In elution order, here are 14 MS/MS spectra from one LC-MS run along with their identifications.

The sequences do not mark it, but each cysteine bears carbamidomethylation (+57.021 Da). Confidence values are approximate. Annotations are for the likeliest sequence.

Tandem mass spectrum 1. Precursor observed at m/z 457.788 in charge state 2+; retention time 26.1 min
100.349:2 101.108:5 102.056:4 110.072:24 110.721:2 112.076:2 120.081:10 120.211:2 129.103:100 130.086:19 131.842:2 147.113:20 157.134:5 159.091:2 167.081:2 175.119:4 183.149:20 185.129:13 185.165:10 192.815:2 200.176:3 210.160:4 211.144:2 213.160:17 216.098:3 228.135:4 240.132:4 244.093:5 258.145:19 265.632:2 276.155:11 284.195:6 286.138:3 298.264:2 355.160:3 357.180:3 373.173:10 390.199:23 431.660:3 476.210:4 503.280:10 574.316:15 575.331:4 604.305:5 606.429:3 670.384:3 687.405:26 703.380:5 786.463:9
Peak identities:
y1 +K: 147.113
y2 +E: 276.155
y3 +N: 390.199
y4 +L: 503.280
y5 +A: 574.316
y6 +L: 687.405
y7 +V: 786.463
y1-H2O: 129.103
y1-NH3: 130.086
y2-H2O: 258.145
y3-NH3: 373.173
y6-NH3: 670.384
b2-H2O: 210.160
b2-NH3: 211.144
a1: 101.108
a2: 200.176
int VLA: 284.195
int LNE: 357.180
immonium E: 102.056
Leading candidate: KVLALNEK
Estimated confidence: 0.99
Modifications: none; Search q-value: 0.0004; Source protein: Iron-containing alcohol dehydrogenase (TPE_0336, S5ZJU8)

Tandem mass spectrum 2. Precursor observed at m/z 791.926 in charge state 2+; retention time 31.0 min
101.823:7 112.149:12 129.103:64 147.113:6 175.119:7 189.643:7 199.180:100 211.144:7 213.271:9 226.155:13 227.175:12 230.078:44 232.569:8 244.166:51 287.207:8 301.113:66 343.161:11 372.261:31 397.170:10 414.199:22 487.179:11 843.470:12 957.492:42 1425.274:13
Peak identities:
y1 +K: 147.113
y2 +P: 244.166
y3 +K: 372.261
y9: 957.492
b2 +LI: 227.175
y1-H2O: 129.103
y2-H2O: 226.155
a2: 199.180
int ND: 230.078
int NDA: 301.113
int IND: 343.161
int INDA: 414.199
Leading candidate: LINDAVNGADEVKPK
Estimated confidence: 0.90
Modifications: none; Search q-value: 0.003; Source protein: Lipoprotein (TPE_2711, S6A292)

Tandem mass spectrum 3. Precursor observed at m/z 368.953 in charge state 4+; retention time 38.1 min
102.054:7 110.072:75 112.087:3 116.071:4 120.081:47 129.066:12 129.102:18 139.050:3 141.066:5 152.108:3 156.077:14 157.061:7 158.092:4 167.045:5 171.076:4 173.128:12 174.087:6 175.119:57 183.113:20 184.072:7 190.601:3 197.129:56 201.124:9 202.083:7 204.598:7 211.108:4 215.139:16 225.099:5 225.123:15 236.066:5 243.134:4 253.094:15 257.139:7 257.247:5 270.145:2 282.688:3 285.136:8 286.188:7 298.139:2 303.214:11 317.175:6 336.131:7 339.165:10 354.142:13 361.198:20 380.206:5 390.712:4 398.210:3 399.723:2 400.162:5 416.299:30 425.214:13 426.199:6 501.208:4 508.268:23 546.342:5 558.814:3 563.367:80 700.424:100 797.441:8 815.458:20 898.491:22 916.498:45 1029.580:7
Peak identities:
y1 +R: 175.119
y2 +K: 303.214
y2++: 152.108
y3 +I: 416.299
y4 +F: 563.367
y5 +H: 700.424
y6 +D: 815.458
y7 +T: 916.498
y8 +L: 1029.580
y9++ +S: 558.814
b2 +EL: 243.134
y1-NH3: 158.092
y2-NH3: 286.188
y4-NH3: 546.342
y6-H2O: 797.441
y6-NH3++: 399.723
y7-H2O: 898.491
b2-H2O: 225.123
b3-H2O: 339.165
b4-H2O: 426.199
a1: 102.054
a2: 215.139
int SL-CO: 173.128
int NS-CO: 174.087
int SL-H2O: 183.113
int NS-H2O: 184.072
int SL: 201.124
int NS: 202.083
int DH-CO: 225.099
int DH: 253.094
int HF-CO: 257.139
int HF: 285.136
int TDH-H2O: 336.131
int TDH: 354.142
int DHF: 400.162
int TDHF: 501.208
immonium H: 110.072
immonium R-NH3: 112.087
immonium F: 120.081
Leading candidate: ELNSLTDHFIKR
Estimated confidence: 0.99
Modifications: none; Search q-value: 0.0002; Source protein: Pyruvate ferredoxin/flavodoxin oxidoreductase (TPE_0803, S6A867)

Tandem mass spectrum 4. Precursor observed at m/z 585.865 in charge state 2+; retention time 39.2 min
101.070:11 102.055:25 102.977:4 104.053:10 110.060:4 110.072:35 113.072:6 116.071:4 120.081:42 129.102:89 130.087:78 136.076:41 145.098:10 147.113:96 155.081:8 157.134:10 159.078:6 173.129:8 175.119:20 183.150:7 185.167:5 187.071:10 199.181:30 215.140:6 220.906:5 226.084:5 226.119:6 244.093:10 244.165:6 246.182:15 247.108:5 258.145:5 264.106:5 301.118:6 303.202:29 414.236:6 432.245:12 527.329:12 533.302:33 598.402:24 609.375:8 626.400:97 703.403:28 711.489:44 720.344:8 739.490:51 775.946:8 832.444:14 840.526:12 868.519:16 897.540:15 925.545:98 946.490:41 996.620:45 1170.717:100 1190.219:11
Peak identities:
y1 +K: 147.113
y2 +V: 246.182
y3 +G: 303.202
y4 +E: 432.245
b5: 527.329
b6 +V: 626.400
b7 +I: 739.490
b8 +E: 868.519
b9 +G: 925.545
y1-H2O: 129.102
y1-NH3: 130.087
y4-H2O: 414.236
y10-H2O: 996.620
b6-NH3: 609.375
a6: 598.402
a7: 711.489
a8: 840.526
precursor: 1170.717
int EG-CO: 159.078
int EG: 187.071
int ISG: 258.145
immonium E: 102.055
Leading candidate: RIISGVIEGVK
Estimated confidence: 0.99
Modifications: none; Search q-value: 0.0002; Source protein: Phosphoribosylformylglycinamidine synthase subunit PurL (purL, S5ZXG4)

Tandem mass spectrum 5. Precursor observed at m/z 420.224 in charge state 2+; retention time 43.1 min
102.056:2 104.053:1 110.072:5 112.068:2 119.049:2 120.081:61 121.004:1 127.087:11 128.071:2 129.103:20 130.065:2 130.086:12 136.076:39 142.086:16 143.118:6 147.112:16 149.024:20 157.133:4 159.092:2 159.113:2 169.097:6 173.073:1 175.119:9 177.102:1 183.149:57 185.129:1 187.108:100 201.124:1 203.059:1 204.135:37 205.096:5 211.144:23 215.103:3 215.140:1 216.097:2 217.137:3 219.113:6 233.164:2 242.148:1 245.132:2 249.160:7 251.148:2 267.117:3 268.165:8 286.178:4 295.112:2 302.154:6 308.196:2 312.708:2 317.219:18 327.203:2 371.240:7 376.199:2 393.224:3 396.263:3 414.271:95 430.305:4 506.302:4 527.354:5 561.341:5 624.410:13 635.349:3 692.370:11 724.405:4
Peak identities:
y1 +R: 175.119
y3 +FA: 393.224
y4 +I: 506.302
y5 +E: 635.349
y6 +G: 692.370
b2 +FG: 205.096
y3-NH3: 376.199
a2: 177.102
immonium E: 102.056
immonium F: 120.081
Leading candidate: FGEIFAR
Estimated confidence: 0.90
Modifications: none; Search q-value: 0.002; Source protein: V-type ATPase 116 kDa subunit (TPE_1523, S6A038)
Another precursor seems to contribute: DVPLPLGK, charge 2, m/z 419.76; its peaks: y1 147.112, y2 204.135, b2 215.103, y3 317.219, y4 414.271, y5 527.354, y6 624.410

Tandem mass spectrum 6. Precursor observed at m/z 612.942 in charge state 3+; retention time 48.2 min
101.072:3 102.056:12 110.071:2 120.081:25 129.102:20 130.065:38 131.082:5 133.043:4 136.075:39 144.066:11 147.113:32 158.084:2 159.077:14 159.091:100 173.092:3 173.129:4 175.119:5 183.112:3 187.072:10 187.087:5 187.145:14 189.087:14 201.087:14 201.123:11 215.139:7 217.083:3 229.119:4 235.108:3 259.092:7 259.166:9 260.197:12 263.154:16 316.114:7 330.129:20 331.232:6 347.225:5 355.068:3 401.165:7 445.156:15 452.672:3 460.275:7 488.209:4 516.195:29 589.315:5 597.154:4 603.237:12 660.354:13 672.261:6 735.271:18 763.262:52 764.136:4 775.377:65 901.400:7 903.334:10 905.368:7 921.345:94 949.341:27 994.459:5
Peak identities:
y1 +K: 147.113
y2 +I: 260.197
y3 +A: 331.232
y4 +E: 460.275
y5 +E: 589.315
y6 +A: 660.354
y7 +D: 775.377
b2 +DT: 217.083
b4 +DR: 488.209
b5 +D: 603.237
b6 +C: 763.262
b7 +W: 949.341
y1-H2O: 129.102
a2: 189.087
a6: 735.271
a7: 921.345
int DAE: 316.114
int AEE: 330.129
int AEEA: 401.165
int DAEE: 445.156
immonium E: 102.056
immonium C(cam): 133.043
immonium W: 159.091
Leading candidate: DTDRDCWLDAEEAIK
Estimated confidence: 0.99
Modifications: only the fixed ones; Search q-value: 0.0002; Source protein: ATP-dependent Clp protease proteolytic subunit (clpP, S5ZWH4)

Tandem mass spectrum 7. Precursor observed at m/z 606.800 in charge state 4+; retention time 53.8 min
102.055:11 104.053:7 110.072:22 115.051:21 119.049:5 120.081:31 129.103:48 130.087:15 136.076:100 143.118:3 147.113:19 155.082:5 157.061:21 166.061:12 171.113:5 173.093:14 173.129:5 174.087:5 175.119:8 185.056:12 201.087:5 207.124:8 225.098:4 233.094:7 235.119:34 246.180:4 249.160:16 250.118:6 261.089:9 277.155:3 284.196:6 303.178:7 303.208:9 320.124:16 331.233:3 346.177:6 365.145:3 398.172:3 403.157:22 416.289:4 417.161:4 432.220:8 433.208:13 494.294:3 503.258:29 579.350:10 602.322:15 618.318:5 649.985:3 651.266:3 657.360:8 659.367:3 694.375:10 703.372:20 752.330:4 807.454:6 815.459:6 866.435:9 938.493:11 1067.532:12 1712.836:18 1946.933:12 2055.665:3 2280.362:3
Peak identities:
y1 +K: 147.113
y2 +V: 246.180
y3 +G: 303.208
y4 +I: 416.289
y5 +Y: 579.350
y6 +D: 694.375
y7 +L: 807.454
y8 +M: 938.493
y9 +E: 1067.532
y15: 1712.836
y17 +PH: 1946.933
b3 +SNY: 365.145
y1-H2O: 129.103
y1-NH3: 130.087
b2-NH3: 185.056
a2: 174.087
immonium E: 102.055
immonium M: 104.053
immonium H: 110.072
immonium Y: 136.076
Leading candidate: SNYIPHSAEETKEMLDYIGVK
Estimated confidence: 0.99
Modifications: none; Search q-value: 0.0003; Source protein: Glycine dehydrogenase subunit 1 (gcvP1, S5ZVJ8)
Another precursor seems to contribute: AEDTMEEFYTVAEQR, charge 3, m/z 606.93; its peaks: y1 175.119, b2 201.087, y2 303.178, b4 417.161, y3 432.220, y4 503.258, y5 602.322, y6 703.372, y7 866.435

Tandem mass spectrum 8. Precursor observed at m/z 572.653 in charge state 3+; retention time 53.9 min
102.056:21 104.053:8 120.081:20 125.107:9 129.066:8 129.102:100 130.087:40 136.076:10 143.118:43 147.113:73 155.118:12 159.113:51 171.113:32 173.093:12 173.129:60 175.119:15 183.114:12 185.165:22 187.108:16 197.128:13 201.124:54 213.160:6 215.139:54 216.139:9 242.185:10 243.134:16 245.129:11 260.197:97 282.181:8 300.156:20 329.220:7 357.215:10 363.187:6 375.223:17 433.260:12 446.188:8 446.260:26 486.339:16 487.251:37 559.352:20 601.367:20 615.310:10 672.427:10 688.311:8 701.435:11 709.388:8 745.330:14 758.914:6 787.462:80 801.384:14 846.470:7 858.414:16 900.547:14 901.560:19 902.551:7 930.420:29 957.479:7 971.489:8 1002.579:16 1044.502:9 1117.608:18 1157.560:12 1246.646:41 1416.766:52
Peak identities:
y1 +K: 147.113
y2 +L: 260.197
y3 +D: 375.223
y4 +A: 446.260
y5 +I: 559.352
y6 +I: 672.427
y7 +D: 787.462
y9 +SK: 1002.579
y10 +D: 1117.608
y11 +E: 1246.646
y13 +GL: 1416.766
b2 +LS: 201.124
b4 +VG: 357.215
b8: 801.384
b10 +KD: 1044.502
y1-H2O: 129.102
y1-NH3: 130.087
y2-H2O: 242.185
y11-NH3++: 615.310
b2-H2O: 183.114
b3-H2O: 282.181
a2: 173.129
a4: 329.220
int GL-CO: 143.118
int SV-CO: 159.113
int GL: 171.113
int SV: 187.108
int LE-CO: 215.139
int LE: 243.134
int GLE: 300.156
int DSKD: 446.188
immonium E: 102.056
Leading candidate: LSVGLEDSKDIIADLK
Estimated confidence: 0.99
Modifications: none; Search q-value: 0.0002; Source protein: L-methionine gamma-lyase (megL, S5ZP67)

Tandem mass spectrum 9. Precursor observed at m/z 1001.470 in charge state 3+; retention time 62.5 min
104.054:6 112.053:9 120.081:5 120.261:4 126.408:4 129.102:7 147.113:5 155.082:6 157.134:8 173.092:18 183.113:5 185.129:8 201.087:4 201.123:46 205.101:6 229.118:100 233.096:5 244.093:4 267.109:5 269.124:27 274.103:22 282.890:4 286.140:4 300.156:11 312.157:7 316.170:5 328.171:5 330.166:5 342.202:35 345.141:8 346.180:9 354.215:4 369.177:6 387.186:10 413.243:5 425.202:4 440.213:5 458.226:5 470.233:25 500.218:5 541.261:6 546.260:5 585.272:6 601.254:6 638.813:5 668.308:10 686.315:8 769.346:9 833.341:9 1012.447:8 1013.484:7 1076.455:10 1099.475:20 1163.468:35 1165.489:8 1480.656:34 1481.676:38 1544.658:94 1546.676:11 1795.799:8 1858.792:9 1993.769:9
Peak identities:
y1 +K: 147.113
y4 +HEG: 470.233
y5 +D: 585.272
y6 +T: 686.315
y7 +M[Oxidation]: 833.341
y9 +GW: 1076.455
y10 +S: 1163.468
y14: 1544.658
y17 +AEN: 1858.792
b2 +ID: 229.118
b3 +I: 342.202
b4 +A: 413.243
y1-H2O: 129.102
y6-H2O: 668.308
y7-CH4SO: 769.346
y9-CH4SO: 1012.447
y10-CH4SO: 1099.475
b10-H2O: 1013.484
a2: 201.123
int PG: 155.082
int IA-CO: 157.134
int AT: 173.092
int IA: 185.129
int AE: 201.087
int TM-CO: 205.101
int TM: 233.096
int EN: 244.093
int HE: 267.109
int NPG: 269.124
int TGD: 274.103
int GDL: 286.140
int DIA: 300.156
int DLT-H2O: 312.157
int MIA: 316.170
int LTM-H2O: 328.171
int DLT: 330.166
int ATGD: 345.141
int LTM: 346.180
int TGDL: 387.186
immonium M: 104.054
Leading candidate: IDIATGDLTMIAENPGNISGWM[Oxidation]TDHEGK
Estimated confidence: 0.90
Modifications: oxidation on M22; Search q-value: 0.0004; Source protein: Peptidase S9 prolyl oligopeptidase active sitedomain-containing protein (TPE_2272, S6A4T1)

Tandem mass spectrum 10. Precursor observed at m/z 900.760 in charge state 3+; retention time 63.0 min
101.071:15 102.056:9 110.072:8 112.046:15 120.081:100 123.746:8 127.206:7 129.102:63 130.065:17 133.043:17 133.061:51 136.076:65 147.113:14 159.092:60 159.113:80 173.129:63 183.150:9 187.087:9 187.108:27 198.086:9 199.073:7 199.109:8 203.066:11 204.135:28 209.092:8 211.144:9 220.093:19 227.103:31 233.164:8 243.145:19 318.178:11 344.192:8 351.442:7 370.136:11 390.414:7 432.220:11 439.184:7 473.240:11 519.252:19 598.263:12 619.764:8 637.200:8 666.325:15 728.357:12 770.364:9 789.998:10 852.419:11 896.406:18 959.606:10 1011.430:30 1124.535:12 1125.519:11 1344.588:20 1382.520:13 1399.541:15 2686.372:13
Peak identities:
y1 +K: 147.113
y3 +GN: 318.178
y4 +N: 432.220
y5 +S: 519.252
y6 +F: 666.325
y8 +TE: 896.406
y9 +D: 1011.430
y10 +I: 1124.535
y12 +GY: 1344.588
b2 +NK: 243.145
b3 +T: 344.192
y1-H2O: 129.102
int PLFD: 473.240
int PEAGWG: 598.263
immonium E: 102.056
immonium F: 120.081
immonium Y: 136.076
immonium W: 159.092
Leading candidate: NKTPLFDPEAGWGYIDTEFSNGNK
Estimated confidence: 0.90
Modifications: none; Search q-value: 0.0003; Source protein: Family 1 extracellular solute-binding protein (TPE_2451, S5ZWW4)

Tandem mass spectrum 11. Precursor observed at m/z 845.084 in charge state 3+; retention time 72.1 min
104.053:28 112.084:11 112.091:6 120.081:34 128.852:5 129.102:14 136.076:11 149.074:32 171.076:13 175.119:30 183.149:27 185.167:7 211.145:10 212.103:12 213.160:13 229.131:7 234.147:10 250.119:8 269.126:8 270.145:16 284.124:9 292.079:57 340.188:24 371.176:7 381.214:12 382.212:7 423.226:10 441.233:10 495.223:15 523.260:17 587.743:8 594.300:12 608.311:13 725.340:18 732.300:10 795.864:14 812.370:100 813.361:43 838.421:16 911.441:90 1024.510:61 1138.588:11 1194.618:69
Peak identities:
y1 +R: 175.119
y4 +NYA: 523.260
y5 +A: 594.300
y6 +M: 725.340
y7 +S: 812.370
y8 +V: 911.441
y9 +I: 1024.510
y11 +GL: 1194.618
b2 +MC: 292.079
b6: 732.300
y2-NH3: 229.131
int PI-CO: 183.149
int PI: 211.145
int PN: 212.103
int IV: 213.160
int GPN: 269.126
int PEG: 284.124
int PIE: 340.188
int CPI: 371.176
int PIET: 441.233
int PEGPN: 495.223
immonium M: 104.053
immonium Y: 136.076
Leading candidate: MCPIETPEGPNIGLIVSMANYAR
Estimated confidence: 0.90
Modifications: only the fixed ones; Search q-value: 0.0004; Source protein: DNA-directed RNA polymerase subunit beta (rpoB, S6A7Z5)

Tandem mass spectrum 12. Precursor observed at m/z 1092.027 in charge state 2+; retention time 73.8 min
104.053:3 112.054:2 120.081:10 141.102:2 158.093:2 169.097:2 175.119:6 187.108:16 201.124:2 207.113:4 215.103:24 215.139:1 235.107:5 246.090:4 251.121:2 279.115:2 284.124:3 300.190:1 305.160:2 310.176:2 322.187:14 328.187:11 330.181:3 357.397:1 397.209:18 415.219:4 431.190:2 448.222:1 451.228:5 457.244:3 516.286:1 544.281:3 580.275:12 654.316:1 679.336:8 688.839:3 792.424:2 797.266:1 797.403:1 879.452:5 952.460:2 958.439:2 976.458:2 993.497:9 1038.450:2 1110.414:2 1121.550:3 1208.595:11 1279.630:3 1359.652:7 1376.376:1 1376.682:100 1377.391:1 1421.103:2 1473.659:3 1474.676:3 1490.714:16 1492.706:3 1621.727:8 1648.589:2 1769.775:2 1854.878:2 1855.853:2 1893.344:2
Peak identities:
y1 +R: 175.119
y2 +F: 322.187
y3 +E: 451.228
y4 +E: 580.275
y5 +V: 679.336
y6 +L: 792.424
y7 +S: 879.452
y8 +N: 993.497
y9 +Q: 1121.550
y10 +S: 1208.595
y11 +A: 1279.630
y12 +P: 1376.682
y12++: 688.839
y13 +N: 1490.714
y16 +SFM: 1855.853
b2 +DV: 215.103
b3 +L: 328.187
b4 +S: 415.219
y1-NH3: 158.093
y2-NH3: 305.160
y8-NH3: 976.458
y12-NH3: 1359.652
b3-H2O: 310.176
b4-H2O: 397.209
b5-H2O: 544.281
b9-NH3: 958.439
a2: 187.108
a3: 300.190
int PA-CO: 141.102
int PA: 169.097
int LS: 201.124
int SF-CO: 207.113
int SF: 235.107
int MN: 246.090
int FM-CO: 251.121
int FM: 279.115
immonium M: 104.053
immonium F: 120.081
Leading candidate: DVLSFMNPASQNSLVEEFR
Estimated confidence: 0.99
Modifications: none; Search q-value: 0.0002; Source protein: Chemotaxis protein CheW (cheW-1, S6A3I6)

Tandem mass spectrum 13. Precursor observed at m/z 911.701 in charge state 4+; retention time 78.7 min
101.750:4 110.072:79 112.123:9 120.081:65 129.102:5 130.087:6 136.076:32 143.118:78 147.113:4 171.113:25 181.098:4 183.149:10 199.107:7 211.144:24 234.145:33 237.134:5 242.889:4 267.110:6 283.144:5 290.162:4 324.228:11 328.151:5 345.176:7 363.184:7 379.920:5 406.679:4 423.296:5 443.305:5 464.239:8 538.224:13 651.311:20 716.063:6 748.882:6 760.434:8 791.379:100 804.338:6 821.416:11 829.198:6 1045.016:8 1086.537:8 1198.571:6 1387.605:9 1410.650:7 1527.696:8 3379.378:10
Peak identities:
y1 +K: 147.113
y2 +S: 234.145
y3 +E: 363.184
y4 +T: 464.239
y7 +PTE: 791.379
y13: 1527.696
b2 +GL: 171.113
b8: 821.416
y1-H2O: 129.102
y1-NH3: 130.087
y3-H2O: 345.176
a2: 143.118
int PT-H2O: 181.098
int PL-CO: 183.149
int PT: 199.107
int PL: 211.144
int VH: 237.134
int HE: 267.110
int PLI: 324.228
int EPT: 328.151
int PLIV: 423.296
immonium H: 110.072
immonium F: 120.081
immonium Y: 136.076
Leading candidate: GLIDDGIHPPTMYFPLIVHEALM[Oxidation]FEPTETESK
Estimated confidence: 0.85
Modifications: oxidation on M23; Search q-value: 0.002; Source protein: Probable glycine dehydrogenase (decarboxylating) subunit 2 (gcvP2, S6A4C1)

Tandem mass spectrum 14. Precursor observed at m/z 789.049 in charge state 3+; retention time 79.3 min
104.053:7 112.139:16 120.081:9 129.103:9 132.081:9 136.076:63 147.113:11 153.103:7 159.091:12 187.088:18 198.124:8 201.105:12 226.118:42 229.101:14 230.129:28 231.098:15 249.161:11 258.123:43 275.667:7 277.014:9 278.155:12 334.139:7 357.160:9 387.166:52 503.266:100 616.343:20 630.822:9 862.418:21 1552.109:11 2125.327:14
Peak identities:
y1 +K: 147.113
y2 +M: 278.155
y4 +PQ: 503.266
y5 +I: 616.343
y7 +MD: 862.418
b2 +AW: 258.123
b3 +E: 387.166
y1-H2O: 129.103
a2: 230.129
int PQ-CO: 198.124
int PM-CO: 201.105
int PQ: 226.118
int PM: 229.101
int PQM: 357.160
immonium M: 104.053
immonium Y: 136.076
immonium W: 159.091
Leading candidate: AWEILAEDAPMYIMDIPQMK
Estimated confidence: 0.90
Modifications: none; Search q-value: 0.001; Source protein: (R)-2-hydroxyglutaryl-CoA dehydratase subunit beta (TPE_0431, S5ZK33)

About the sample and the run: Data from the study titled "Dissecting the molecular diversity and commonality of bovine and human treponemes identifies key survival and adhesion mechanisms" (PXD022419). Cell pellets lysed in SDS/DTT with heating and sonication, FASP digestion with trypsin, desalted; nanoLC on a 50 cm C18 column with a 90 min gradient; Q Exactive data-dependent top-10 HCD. Experimental condition: organism: Treponema pedis; material: cell pellet. The proteins were cleaved with trypsin. Instrument used: Q Exactive.